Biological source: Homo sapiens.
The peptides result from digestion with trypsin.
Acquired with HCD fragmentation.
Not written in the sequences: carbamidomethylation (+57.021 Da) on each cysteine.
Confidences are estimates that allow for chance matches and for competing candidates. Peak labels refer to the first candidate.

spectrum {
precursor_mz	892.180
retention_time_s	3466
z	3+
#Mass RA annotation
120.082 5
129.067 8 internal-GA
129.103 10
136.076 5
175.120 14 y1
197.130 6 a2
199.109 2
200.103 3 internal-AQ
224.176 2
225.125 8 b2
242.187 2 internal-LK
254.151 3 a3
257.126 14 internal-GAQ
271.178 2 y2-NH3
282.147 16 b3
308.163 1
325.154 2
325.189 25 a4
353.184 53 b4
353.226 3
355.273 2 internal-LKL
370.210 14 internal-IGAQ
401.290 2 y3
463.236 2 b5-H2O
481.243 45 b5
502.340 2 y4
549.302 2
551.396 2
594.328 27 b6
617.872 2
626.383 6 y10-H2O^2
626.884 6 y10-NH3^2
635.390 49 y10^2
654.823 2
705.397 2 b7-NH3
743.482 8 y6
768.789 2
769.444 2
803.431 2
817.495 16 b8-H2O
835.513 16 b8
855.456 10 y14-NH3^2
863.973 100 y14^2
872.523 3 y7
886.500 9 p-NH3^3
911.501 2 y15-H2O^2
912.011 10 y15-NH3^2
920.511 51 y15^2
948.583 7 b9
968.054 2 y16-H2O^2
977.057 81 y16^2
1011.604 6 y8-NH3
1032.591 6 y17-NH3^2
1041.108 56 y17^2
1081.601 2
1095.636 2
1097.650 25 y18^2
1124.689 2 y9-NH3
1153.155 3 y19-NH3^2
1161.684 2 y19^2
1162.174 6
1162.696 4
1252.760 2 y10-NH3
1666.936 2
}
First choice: [Gln->pyro-Glu]-QIGAQLKLLPMNDQIRELQTIIR [0.99]
PTMs: cyclisation to pyroglutamate on the N-terminus | Elemental formula: C118H204N34O34S | Explained intensity: 93% | Backbone bonds with an ion: 14 of 22 | Species: Homo sapiens | Observed mass: 2673.518 Da | Order taken from the database: Q1-I2, P10-D13, Q14-R16, L18-Q19